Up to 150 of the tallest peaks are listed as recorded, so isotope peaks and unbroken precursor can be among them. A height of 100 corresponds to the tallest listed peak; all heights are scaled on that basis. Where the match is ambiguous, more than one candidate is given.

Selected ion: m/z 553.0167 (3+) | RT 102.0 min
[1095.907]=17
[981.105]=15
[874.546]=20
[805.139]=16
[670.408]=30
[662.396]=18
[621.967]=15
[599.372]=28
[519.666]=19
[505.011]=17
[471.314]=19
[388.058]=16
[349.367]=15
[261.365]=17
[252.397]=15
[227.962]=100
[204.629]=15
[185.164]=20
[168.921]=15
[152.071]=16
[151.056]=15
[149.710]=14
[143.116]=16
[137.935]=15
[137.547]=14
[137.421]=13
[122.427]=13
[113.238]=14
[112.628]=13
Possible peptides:
* (+229.16)-LQQALVLVQFLR	highly likely
Molecular formula: C75[13C]4H134N19[15N]O18 | Monoisotopic mass: 1656.0290 Da | Precursor mass error: -0.4 ppm | Explained intensity: 20% | Cleavages seen: 5 of 11 | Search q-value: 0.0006 | From protein: Spectrin alpha chain (alpha-Spec, P13395) | Protein positions: 148-159 | Species: Drosophila melanogaster | Precursor neutral mass: 1656.028 Da | Order not fixed by the main ion series: L1-Q2, V6-L7, V8-R12
Interpreted peaks:
| m/z | ion |
|---|---|
| 662.396 | y5 |
| 874.546 | y7 |
| 471.314 | b2 |
| 599.372 | b3 |
| 670.408 | b4 |

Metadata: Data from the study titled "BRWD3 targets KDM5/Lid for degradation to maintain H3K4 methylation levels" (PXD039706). Sample origin: Drosophila melanogaster. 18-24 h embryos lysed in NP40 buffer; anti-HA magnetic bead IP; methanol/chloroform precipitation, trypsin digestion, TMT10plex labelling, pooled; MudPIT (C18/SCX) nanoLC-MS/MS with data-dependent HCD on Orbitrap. Sample details: material: embryos; time: 18-24 h after egg laying; extract: anti-HA immunoprecipitation; mixed conditions: BRWD3-HA IP and Oregon-R control IP, 3 replicates each. Digestion was done with trypsin. These are HCD spectra acquired on Orbitrap Fusion.